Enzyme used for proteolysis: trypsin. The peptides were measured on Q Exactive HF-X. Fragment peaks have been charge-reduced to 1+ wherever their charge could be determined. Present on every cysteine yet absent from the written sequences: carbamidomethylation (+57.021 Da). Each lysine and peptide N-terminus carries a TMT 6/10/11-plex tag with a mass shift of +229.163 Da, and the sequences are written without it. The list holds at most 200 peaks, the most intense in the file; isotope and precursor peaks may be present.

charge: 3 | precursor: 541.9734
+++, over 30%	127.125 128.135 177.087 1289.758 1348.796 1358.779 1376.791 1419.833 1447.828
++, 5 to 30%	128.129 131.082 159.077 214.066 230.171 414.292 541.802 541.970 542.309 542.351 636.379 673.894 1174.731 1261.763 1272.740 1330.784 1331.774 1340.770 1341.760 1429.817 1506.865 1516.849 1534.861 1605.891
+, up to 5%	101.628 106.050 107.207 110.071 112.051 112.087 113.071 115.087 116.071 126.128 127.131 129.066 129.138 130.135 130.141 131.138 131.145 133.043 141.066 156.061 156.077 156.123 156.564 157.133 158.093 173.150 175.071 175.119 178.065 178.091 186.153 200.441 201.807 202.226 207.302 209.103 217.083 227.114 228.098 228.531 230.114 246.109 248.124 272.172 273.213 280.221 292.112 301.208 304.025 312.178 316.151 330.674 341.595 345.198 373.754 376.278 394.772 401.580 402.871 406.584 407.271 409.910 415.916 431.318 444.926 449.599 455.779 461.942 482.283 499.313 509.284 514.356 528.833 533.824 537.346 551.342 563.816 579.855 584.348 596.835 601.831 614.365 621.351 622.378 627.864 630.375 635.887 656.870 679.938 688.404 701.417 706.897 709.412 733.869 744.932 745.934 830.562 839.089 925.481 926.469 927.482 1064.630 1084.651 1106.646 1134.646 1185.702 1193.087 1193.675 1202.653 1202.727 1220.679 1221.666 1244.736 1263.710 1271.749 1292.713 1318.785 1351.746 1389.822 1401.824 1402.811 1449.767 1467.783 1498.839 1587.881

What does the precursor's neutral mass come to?
From (m/z − 1.00728) × 3 we get 1622.898 Da.

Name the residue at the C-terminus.
The residue is alanine (A).

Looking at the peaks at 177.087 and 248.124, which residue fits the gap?
The gap is 71.037, which matches alanine (A), residue mass 71.037.

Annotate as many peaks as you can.
- y2, 177.087
- y3, 248.124
- b3, 830.562
- b6 2+, 551.342
- b7, 1202.727
- b8, 1289.758
- b9, 1376.791
- b10, 1447.828
- b11, 1534.861
- y2-H2O, 159.077
- y3-H2O, 230.114
- b3-NH3 2+, 407.271
- b5-NH3 2+, 499.313
- b6-NH3, 1084.651
- b7-NH3, 1185.702
- b8-H2O, 1271.749
- b8-NH3, 1272.740
- b8-H2O 2+, 636.379
- b9-H2O, 1358.779
- b10-H2O, 1429.817
- b11-H2O, 1516.849
- a7, 1174.731
- a8, 1261.763
- a9, 1348.796
- a10, 1419.833
- a11, 1506.865
- internal SS, 175.071
- internal SSA-H2O, 228.098
- internal SSA, 246.109
- Imm-R-NH3, 112.087
- whole tag, 230.171
- tag reporter, 126.128
- tag reporter, 127.125
- tag reporter, 127.131
- tag reporter, 128.129
- tag reporter, 128.135
- tag reporter, 129.138
- tag reporter, 130.135
- tag reporter, 130.141
- tag reporter, 131.138
- tag reporter, 131.145
- y2 13C, 178.091

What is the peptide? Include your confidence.
KSRPSSTSSASA
Probability: 0.98

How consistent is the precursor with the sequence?
The mass error is -0.6 ppm, as the calculated m/z is 541.9737.

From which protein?
Ubiquitin carboxyl-terminal hydrolase 4 (USP4, Q13107), residues 588 to 599.